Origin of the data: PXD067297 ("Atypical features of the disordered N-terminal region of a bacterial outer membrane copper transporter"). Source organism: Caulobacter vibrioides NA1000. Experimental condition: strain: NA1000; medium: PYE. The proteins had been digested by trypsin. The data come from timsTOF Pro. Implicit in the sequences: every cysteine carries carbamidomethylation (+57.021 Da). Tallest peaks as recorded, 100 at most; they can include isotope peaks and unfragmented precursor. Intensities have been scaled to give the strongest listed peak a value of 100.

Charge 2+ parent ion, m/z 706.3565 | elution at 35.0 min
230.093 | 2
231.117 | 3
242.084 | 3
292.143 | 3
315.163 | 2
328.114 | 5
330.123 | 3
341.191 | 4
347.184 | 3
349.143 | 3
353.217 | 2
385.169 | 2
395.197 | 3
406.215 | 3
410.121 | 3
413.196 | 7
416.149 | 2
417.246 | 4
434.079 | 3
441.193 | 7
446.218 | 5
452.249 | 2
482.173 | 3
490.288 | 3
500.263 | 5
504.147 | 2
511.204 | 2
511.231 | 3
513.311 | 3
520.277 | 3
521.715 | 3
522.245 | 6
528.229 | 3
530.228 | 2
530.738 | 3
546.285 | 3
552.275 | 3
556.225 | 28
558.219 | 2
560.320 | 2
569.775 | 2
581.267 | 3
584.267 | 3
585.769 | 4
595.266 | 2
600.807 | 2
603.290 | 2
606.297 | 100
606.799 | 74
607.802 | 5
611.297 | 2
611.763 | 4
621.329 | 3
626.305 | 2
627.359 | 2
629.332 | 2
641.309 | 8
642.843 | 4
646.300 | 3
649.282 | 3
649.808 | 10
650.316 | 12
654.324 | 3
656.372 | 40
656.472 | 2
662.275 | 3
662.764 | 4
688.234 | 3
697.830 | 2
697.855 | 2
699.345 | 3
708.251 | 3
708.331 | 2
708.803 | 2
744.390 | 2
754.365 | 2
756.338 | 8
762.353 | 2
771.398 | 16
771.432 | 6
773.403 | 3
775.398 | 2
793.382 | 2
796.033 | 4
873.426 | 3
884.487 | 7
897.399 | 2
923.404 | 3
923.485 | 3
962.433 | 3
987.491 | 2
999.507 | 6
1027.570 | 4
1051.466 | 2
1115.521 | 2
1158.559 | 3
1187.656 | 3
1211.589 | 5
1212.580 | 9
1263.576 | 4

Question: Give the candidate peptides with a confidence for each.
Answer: LSPDDLDPAAIER, firm

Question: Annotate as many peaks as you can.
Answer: 328.11: internal-PDD, 353.22: internal-PAAI, 395.20: b4-H2O, 413.20: b4, 417.25: y3, 500.26: y9++, 528.23: b5, 556.23: internal-PDDLD, 606.30: y11++, 606.80: y11++ isotope, 641.31: b6, 649.81: y12++, 656.37: y6, 754.37: y7-NH3, 756.34: b7, 771.40: y7, 884.49: y8, 999.51: y9, 1211.59: y11

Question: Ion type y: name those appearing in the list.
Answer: y3, y6, y7, y8, y9, y11 and y12.